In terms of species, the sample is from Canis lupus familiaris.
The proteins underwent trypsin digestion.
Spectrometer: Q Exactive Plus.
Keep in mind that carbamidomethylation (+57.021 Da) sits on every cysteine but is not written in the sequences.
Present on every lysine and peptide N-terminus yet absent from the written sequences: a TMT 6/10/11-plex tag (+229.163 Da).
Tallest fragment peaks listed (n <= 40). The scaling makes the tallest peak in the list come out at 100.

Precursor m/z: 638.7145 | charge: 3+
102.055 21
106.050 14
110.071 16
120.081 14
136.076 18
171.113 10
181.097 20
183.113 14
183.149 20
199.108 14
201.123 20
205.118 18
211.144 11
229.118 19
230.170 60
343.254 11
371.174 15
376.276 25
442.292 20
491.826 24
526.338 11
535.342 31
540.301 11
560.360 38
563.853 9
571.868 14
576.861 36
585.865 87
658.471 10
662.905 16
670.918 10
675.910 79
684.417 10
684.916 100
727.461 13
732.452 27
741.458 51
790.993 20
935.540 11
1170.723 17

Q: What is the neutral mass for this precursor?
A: From (m/z − 1.00728) × 3 we get 1913.122 Da.

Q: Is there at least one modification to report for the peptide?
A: No modifications to list.

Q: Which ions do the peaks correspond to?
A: 106.05 = y1+ +S; 205.12 = y2+ +V; 658.47 = b2+ +KA; 442.29 = b4++ +PQ; 491.83 = b5++ +V; 535.34 = b6++ +S; 1170.72 = b7+ +T; 585.87 = b7++; 684.92 = b9++ +PT; 741.46 = b10++ +L; 790.99 = b11++ +V; 526.34 = b6-H2O++; 576.86 = b7-H2O++; 675.91 = b9-H2O++; 732.45 = b10-H2O++; 171.11 = internal TP-CO; 181.10 = internal TP-H2O; 199.11 = internal TP; 201.12 = internal VE-CO; 229.12 = internal VE; 540.30 = internal PTLVE; 102.06 = imm. E; 230.17 = cleaved tag

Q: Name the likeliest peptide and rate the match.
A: {"KAPQVSTPTLVEVS": "almost certain, 99%"}